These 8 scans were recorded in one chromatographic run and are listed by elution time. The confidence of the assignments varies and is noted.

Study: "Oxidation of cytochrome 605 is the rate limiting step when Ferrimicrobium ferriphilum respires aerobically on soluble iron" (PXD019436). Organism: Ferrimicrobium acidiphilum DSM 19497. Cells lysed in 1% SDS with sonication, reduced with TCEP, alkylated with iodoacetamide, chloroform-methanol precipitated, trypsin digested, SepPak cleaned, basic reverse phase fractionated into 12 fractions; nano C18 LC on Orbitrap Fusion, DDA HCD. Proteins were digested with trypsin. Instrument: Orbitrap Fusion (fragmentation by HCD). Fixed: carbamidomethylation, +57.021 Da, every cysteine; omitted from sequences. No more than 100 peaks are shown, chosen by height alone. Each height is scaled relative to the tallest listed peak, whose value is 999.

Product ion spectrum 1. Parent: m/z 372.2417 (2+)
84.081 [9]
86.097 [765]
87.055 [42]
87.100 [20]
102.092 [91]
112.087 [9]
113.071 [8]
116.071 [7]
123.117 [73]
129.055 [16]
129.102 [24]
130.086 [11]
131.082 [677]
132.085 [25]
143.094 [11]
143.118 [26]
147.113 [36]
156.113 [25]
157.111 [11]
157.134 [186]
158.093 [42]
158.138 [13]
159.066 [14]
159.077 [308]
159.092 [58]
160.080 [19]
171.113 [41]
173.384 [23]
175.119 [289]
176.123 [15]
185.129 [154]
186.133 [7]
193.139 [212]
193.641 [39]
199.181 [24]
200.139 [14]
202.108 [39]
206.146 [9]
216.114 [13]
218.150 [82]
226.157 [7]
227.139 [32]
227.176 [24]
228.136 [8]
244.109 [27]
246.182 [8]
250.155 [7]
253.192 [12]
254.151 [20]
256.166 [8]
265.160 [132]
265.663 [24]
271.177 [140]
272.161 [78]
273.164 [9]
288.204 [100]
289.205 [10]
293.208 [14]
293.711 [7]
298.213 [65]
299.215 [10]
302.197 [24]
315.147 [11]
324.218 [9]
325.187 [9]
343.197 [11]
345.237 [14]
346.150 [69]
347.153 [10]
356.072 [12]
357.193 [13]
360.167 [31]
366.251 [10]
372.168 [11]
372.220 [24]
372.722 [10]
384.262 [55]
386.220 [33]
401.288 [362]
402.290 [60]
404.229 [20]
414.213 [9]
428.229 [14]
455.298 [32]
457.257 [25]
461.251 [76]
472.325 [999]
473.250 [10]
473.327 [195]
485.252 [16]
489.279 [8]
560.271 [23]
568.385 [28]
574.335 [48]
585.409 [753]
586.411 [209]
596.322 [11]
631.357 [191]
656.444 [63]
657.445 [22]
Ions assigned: 86.097: imm(L/I); 87.100: imm(L/I)+i; 112.087: imm(R-NH3); 131.082: a2; 132.085: a2+i; 157.134: internal AL-CO; 158.093: y1-NH3; 158.138: internal AL-CO+i; 159.077: b2; 160.080: b2+i; 175.119: y1; 176.123: y1+i; 185.129: internal AL; 186.133: internal AL+i; 199.181: internal LL-CO; 227.176: internal LL; 254.151: b3-H2O; 256.166: internal ALA; 271.177: y2-NH3; 272.161: b3; 273.164: b3+i; 288.204: y2; 289.205: y2+i; 293.208: y5(2+); 293.711: y5(2+)+i; 298.213: internal LAL; 299.215: internal LAL+i; 325.187: b4-H2O; 343.197: b4; 384.262: y3-NH3; 401.288: y3; 402.290: y3+i; 455.298: y4-NH3; 472.325: y4; 473.327: y4+i; 568.385: y5-NH3; 585.409: y5; 586.411: y5+i; 656.444: y6; 657.445: y6+i
Peptide: SALALLR
ID confidence: 95%
Precursor error: -1.7 ppm | Explained intensity: 75% | Measured neutral mass: 742.469 Da
Probable co-eluting peptide: LGLGWAK [z=2] - 147.113: y1; 171.113: b2; 218.150: y2; 404.229: y3; 461.251: y4; 574.335: y5; 631.357: y6

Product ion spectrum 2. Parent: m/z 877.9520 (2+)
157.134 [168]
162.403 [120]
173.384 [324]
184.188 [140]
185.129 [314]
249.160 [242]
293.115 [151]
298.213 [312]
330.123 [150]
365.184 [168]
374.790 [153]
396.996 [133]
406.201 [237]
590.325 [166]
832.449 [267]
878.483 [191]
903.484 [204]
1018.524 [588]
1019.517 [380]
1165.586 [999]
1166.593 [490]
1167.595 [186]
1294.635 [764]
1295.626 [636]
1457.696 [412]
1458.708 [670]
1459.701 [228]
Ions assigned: no ion series assigned
Peptide: no reliable match
Measured neutral mass: 1753.889 Da

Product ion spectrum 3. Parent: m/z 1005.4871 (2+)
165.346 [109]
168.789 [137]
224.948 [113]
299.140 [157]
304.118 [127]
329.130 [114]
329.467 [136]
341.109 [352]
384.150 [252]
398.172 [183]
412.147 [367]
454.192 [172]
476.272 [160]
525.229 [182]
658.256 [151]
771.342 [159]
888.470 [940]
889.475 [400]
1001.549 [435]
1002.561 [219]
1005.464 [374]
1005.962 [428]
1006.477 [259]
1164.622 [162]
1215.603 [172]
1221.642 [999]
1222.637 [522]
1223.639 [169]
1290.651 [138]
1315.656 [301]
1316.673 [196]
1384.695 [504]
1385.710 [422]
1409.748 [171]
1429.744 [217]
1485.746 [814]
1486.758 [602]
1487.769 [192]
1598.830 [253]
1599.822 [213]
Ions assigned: no ion series assigned
Peptide: none found
Measured neutral mass: 2008.960 Da

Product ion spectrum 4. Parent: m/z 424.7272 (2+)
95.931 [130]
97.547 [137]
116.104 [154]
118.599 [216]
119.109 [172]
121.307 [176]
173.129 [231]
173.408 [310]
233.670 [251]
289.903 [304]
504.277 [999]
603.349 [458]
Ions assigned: 504.277: y4; 603.349: y5
Peptide: SGTVSEIR
ID confidence: 80%
Other possibilities: other (prob. 20%)
Measured neutral mass: 847.440 Da

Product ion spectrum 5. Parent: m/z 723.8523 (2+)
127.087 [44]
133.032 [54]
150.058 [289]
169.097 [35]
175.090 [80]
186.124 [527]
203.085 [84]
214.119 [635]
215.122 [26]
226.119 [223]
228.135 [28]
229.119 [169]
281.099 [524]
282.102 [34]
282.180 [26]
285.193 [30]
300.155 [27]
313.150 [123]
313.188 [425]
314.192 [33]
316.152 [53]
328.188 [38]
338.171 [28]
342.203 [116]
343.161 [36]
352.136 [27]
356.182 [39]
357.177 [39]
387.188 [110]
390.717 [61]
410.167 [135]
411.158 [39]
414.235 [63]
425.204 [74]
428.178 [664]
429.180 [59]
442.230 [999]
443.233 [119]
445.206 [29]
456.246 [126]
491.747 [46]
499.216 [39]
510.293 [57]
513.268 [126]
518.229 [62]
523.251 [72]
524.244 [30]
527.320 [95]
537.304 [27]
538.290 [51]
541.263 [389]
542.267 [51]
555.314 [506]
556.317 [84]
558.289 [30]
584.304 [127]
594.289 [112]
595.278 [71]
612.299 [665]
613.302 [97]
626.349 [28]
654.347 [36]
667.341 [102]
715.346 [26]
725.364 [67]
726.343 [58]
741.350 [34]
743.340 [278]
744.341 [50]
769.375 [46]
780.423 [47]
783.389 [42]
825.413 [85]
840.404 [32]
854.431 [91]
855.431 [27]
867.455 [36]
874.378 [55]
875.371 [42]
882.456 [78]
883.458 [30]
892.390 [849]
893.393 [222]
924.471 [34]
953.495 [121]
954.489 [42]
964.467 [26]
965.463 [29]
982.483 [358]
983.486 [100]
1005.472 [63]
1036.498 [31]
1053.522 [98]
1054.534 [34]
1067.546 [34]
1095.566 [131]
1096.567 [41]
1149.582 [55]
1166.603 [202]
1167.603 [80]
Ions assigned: no ion series assigned
Peptide: unknown
Measured neutral mass: 1445.690 Da

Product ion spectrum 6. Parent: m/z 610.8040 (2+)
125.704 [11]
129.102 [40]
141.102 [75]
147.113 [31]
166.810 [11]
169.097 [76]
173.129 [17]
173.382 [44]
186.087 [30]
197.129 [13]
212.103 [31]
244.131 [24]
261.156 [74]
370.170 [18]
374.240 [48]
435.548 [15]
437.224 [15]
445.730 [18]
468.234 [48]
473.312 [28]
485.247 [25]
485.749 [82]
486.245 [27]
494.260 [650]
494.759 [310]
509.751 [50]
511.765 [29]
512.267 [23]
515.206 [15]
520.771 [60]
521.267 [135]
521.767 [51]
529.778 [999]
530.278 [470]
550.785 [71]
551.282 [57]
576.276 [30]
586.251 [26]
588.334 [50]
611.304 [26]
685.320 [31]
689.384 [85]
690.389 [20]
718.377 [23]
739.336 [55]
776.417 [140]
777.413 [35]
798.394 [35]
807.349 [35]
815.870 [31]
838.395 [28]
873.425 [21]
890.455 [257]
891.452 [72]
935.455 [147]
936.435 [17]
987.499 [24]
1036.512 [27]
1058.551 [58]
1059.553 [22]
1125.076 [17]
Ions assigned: no ion series assigned
Peptide: not identified
Measured neutral mass: 1219.593 Da

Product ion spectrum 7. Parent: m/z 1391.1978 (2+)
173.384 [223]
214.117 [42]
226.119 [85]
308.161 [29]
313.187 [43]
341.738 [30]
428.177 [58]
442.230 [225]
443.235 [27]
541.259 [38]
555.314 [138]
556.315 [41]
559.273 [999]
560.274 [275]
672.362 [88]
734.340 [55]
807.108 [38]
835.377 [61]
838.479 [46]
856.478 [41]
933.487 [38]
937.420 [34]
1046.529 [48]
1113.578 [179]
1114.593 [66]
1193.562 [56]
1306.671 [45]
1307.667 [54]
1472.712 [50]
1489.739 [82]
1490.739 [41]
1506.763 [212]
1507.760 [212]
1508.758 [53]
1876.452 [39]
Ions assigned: no ion series assigned
Peptide: no peptide assigned
Measured neutral mass: 2780.381 Da

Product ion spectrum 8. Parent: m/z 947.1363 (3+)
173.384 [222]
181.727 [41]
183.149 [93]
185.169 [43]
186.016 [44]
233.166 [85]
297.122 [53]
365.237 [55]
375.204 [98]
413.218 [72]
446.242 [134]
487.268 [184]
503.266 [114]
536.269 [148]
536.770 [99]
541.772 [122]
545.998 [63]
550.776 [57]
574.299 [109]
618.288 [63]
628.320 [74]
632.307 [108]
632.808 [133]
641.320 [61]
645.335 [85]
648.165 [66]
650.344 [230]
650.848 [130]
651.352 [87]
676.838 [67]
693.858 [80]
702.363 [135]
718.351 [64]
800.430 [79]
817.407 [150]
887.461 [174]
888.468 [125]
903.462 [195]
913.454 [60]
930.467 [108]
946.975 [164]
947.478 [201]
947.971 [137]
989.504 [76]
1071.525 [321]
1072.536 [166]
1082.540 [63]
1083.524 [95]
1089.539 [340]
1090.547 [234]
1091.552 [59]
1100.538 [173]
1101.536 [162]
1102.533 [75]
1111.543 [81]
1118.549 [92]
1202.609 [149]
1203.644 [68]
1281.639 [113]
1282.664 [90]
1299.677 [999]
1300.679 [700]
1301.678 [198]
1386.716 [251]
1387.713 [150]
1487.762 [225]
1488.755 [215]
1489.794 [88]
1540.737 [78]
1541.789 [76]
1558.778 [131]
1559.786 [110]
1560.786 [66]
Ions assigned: no ion series assigned
Peptide: no confident match
Measured neutral mass: 2838.387 Da